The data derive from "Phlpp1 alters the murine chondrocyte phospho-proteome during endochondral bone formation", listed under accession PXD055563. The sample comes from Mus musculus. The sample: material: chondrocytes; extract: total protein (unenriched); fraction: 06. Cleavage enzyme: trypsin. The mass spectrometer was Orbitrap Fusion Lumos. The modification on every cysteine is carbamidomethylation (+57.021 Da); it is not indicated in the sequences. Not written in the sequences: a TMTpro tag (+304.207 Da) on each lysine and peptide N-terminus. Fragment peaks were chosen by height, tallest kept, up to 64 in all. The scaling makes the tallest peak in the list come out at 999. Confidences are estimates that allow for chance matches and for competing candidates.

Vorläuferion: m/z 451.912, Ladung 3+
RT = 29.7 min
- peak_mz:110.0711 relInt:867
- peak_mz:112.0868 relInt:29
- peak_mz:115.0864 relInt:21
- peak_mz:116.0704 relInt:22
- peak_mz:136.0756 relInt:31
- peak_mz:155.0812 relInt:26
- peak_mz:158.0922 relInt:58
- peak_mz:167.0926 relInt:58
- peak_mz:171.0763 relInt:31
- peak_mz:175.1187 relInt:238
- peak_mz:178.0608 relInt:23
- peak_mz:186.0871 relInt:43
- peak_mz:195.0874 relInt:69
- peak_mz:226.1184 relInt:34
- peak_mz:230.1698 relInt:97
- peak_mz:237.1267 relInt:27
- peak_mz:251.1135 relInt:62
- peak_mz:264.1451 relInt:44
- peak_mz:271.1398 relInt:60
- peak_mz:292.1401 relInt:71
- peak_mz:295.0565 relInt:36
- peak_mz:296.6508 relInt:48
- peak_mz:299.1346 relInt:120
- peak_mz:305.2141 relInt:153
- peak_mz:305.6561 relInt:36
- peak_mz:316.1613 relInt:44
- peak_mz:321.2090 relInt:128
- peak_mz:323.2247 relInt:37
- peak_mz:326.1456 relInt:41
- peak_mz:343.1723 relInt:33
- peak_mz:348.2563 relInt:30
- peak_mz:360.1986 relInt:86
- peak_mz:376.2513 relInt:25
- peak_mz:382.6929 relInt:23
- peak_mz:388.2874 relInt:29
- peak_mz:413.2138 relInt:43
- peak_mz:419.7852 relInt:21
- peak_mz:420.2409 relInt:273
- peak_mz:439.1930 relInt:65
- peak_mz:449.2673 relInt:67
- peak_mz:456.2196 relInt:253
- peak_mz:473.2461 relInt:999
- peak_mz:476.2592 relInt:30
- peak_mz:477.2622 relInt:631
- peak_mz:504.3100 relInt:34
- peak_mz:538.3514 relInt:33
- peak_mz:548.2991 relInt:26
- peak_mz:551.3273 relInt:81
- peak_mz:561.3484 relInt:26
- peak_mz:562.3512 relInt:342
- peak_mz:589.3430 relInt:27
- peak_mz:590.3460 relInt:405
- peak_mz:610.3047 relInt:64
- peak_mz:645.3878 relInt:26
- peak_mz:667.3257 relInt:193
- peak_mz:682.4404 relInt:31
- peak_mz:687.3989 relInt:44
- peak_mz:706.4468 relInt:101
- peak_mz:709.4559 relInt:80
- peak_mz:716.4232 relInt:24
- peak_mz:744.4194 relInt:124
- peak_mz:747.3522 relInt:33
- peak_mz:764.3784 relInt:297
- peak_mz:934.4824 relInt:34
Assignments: 175.1187 (y1 +R); 360.1986 (y3 +GQ); 473.2461 (y4 +P[Oxidation]); 237.1267 (y4^2+); 610.3047 (y5 +H); 305.6561 (y5^2+); 667.3257 (y6 +G); 764.3784 (y7 +P); 382.6929 (y7^2+); 934.4824 (y9 +GL); 420.2409 (b1 +D); 477.2622 (b2 +G); 590.3460 (b3 +L); 687.3989 (b4 +P); 744.4194 (b5 +G); 158.0922 (y1-17); 343.1723 (y3-17); 456.2196 (y4-17); 747.3522 (y7-17); 449.2673 (a2); 562.3512 (a3); 716.4232 (a5); 155.0812 (int(PG)); 167.0926 (int(GH-28)); 171.0763 (int(P[Oxidation]G)); 186.0871 (int(GQ)); 195.0874 (int(GH)); 251.1135 (int(HP[Oxidation])); 292.1401 (int(PGH)); 299.1346 (int(P[Oxidation]GQ)); 110.0711 (Imm-H); 112.0868 (Imm-R-17); 305.2141 (whole tag)
Suggested sequence: DGLPGHP[Oxidation]GQR - good, 90%
PTMs: oxidation on P7; Calculated monoisotopic mass: 1352.7122 Da; Backbone bonds with an ion: 8 of 9; Neutral mass: 1352.714 Da; Residues the ladder does not order: G8-Q9